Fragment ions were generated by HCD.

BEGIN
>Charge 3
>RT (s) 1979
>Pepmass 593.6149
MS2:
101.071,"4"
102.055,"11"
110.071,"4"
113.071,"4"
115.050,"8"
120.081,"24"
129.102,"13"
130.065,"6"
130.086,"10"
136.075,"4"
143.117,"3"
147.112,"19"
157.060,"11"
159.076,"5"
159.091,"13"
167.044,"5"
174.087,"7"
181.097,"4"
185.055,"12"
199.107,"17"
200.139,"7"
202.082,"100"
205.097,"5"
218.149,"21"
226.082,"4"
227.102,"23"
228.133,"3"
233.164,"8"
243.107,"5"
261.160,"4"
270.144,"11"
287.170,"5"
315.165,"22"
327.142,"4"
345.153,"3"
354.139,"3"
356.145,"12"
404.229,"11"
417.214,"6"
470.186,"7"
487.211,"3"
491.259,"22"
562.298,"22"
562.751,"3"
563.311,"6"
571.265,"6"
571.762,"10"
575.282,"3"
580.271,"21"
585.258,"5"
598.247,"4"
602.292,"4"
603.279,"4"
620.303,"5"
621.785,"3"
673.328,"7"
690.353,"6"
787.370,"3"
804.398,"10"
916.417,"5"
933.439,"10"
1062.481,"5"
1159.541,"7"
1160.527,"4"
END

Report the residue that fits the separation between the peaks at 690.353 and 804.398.
A residue mass of 114.043, that of asparagine (N), matches the observed gap of 114.045.

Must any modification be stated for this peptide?
The answer is no.

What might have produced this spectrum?
SNIFGTPEENQASWAK
How sure: near certain
Also possible: none found

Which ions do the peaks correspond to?
immonium Q at 101.07; immonium E at 102.06; immonium F at 120.08; y1-H2O at 129.10; y1-NH3 at 130.09; y1 at 147.11; GT internal at 159.08; immonium W at 159.09; a2 at 174.09; TP-H2O internal at 181.10; b2-NH3 at 185.06; TP internal at 199.11; y2-H2O at 200.14; b2 at 202.08; FG internal at 205.10; y2 at 218.15; PE internal at 227.10; NI internal at 228.13; IF-CO internal at 233.16; NQ internal at 243.11; IF internal at 261.16; a3 at 287.17; b3 at 315.17; ASW-H2O internal at 327.14; ASW internal at 345.15; PEE internal at 356.15; y3 at 404.23; PEEN internal at 470.19; y4 at 491.26; y5 at 562.30; y10-H2O 2+ at 571.27; y10-NH3 2+ at 571.76; y10 2+ at 580.27; PEENQ internal at 598.25; b6-H2O at 602.29; b6-NH3 at 603.28; b6 at 620.30; y11-H2O 2+ at 621.79; y6-NH3 at 673.33; y6 at 690.35; y7-NH3 at 787.37; y7 at 804.40; y8-NH3 at 916.42; y8 at 933.44; y9 at 1062.48; y10 at 1159.54

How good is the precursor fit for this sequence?
m/z (calc) = 593.6163; error = -2.4 ppm.

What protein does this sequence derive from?
Jupiter microtubule associated homolog 1 (JPT1, Q9UK76), residues 49 to 64.

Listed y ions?
y1, y2, y3, y4, y5, y6, y7, y8, y9 and y10.

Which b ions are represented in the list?
b2, b3 and b6.